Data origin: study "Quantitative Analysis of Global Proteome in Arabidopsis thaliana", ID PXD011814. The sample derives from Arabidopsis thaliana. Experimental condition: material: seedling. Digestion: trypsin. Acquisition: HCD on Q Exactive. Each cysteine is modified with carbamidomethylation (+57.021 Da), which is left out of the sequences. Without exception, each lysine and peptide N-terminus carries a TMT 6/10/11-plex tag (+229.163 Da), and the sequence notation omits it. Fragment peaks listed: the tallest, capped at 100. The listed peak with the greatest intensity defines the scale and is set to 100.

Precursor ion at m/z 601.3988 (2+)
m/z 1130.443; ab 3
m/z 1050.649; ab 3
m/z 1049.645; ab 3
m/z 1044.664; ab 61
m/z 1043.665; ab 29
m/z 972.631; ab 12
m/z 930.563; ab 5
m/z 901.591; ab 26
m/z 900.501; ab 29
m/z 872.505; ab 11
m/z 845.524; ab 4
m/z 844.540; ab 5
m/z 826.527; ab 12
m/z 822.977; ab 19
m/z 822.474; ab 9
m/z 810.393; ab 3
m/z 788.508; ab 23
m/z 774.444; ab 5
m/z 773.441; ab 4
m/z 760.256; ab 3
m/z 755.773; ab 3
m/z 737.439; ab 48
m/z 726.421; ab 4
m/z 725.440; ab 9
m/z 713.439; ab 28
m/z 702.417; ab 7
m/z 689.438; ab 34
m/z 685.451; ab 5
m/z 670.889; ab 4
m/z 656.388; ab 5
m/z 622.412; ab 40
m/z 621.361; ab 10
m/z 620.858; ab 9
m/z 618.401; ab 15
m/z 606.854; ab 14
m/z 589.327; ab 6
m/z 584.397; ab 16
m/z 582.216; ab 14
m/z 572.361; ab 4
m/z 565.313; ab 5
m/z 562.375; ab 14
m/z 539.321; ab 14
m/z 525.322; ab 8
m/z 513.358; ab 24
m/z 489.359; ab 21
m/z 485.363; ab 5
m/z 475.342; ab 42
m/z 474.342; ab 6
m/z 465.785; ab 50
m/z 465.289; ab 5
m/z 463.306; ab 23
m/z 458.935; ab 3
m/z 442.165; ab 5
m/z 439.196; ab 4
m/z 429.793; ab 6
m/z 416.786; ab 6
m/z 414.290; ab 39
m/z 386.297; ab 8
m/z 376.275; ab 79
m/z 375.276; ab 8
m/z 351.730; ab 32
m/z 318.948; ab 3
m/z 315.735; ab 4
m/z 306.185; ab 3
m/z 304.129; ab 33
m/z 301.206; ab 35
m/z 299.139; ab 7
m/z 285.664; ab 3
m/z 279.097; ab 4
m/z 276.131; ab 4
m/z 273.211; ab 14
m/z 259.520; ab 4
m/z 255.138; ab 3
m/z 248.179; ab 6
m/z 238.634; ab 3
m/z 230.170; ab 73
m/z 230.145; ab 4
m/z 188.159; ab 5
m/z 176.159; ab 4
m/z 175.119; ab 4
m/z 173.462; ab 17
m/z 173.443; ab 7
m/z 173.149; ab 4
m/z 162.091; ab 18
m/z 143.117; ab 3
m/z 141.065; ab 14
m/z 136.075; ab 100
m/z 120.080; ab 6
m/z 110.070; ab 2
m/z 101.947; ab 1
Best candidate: ALVAELK (0.99)
Modified residues: only the fixed ones
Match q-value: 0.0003
Measured neutral mass: 1200.783 Da
Peak labels: 230.17 cleaved tag, 273.21 a1, 301.21 b1, 376.28 y1, 386.30 a2, 414.29 b2, 485.36 a3, 489.36 y2, 513.36 b3, 584.40 b4, 618.40 y3, 689.44 y4, 713.44 b5, 788.51 y5, 826.53 b6, 901.59 y6